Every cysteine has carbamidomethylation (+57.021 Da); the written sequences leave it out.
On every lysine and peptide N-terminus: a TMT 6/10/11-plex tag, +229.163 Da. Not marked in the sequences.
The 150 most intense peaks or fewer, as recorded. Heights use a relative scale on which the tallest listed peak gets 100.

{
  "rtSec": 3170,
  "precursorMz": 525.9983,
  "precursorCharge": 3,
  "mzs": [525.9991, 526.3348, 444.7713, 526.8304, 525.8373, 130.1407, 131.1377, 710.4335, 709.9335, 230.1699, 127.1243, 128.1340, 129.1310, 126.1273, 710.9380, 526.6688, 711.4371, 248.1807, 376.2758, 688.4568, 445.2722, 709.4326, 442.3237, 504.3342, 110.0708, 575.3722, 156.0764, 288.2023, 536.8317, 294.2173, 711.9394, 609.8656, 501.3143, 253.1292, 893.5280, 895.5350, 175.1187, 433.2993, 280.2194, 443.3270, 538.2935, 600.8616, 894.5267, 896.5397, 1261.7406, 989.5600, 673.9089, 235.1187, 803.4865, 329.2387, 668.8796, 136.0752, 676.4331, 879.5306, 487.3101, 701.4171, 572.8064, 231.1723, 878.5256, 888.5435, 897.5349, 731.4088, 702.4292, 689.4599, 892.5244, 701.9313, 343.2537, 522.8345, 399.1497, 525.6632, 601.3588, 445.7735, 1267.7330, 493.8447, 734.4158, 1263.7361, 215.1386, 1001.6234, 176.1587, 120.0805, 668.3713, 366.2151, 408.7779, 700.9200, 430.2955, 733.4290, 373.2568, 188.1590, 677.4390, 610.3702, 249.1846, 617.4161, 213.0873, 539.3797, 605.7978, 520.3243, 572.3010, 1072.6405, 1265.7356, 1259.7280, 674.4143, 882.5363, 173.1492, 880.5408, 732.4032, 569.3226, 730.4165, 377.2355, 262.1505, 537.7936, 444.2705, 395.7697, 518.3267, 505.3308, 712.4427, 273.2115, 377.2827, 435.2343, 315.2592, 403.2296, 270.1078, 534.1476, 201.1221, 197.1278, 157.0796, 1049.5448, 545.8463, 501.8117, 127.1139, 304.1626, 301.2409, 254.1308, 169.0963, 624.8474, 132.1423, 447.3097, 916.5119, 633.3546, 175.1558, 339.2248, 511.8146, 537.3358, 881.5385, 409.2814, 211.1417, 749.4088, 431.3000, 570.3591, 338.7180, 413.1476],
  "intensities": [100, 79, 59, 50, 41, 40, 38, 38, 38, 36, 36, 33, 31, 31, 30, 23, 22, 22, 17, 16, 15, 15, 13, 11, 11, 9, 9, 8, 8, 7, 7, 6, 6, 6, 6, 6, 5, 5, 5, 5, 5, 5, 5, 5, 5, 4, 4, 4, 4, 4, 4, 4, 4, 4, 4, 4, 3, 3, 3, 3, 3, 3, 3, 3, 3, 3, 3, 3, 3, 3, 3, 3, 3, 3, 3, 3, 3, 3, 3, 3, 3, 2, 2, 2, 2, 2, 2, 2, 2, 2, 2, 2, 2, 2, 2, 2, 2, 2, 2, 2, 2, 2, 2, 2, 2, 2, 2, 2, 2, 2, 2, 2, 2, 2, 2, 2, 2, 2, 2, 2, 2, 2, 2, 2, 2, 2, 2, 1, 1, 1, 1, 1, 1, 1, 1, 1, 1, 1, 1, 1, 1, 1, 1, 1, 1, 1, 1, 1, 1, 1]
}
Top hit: KWDLAQK [confident]
Modified residues: only the fixed ones
Chemical formula: C65[13C]12H125N14[15N]3O17
Calculated monoisotopic mass: 1574.9753 Da
Matched intensity: 53%
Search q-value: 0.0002
From protein: Kinesin-like protein KIF21A (Kif21a, Q9QXL2)
Species: Mus musculus
Order taken from the database: none
Matched peaks: 525.9991 (prec+++), 526.3348 (prec+++ isotope), 444.7713 (b3++), 130.1407 (reporter ion), 131.1377 (reporter ion), 230.1699 (whole tag), 127.1243 (reporter ion), 128.1340 (reporter ion), 129.1310 (reporter ion), 126.1273 (reporter ion), 526.6688 (prec+++ 2nd isotope), 376.2758 (y1+), 688.4568 (y4+), 445.2722 (b3++ isotope), 504.3342 (y2+), 575.3722 (y3+), 536.8317 (b5++), 294.2173 (b1++), 501.3143 (b4++), 600.8616 (b6++), 989.5600 (y6+), 803.4865 (y5+), 487.3101 (y2-NH3+), 231.1723 (whole tag isotope), 888.5435 (b3+), 689.4599 (y4+ isotope), 601.3588 (b6++ isotope), 445.7735 (b3++ 2nd isotope), 1001.6234 (b4+), 520.3243 (prec-NH3+++), 377.2827 (y1+ isotope), 501.8117 (b4++ isotope), 132.1423 (reporter ion isotope), 537.3358 (b5++ isotope)

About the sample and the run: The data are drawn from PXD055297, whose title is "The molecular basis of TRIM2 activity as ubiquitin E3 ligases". The study covers Homo sapiens and Mus musculus. Recorded for this sample: method: TMT isobaric labelling, high pH reversed-phase fractionation, nanoLC-MS/MS DDA; fraction: fraction 7. The protein sample was treated with trypsin for digestion. MS/MS fragmentation: HCD.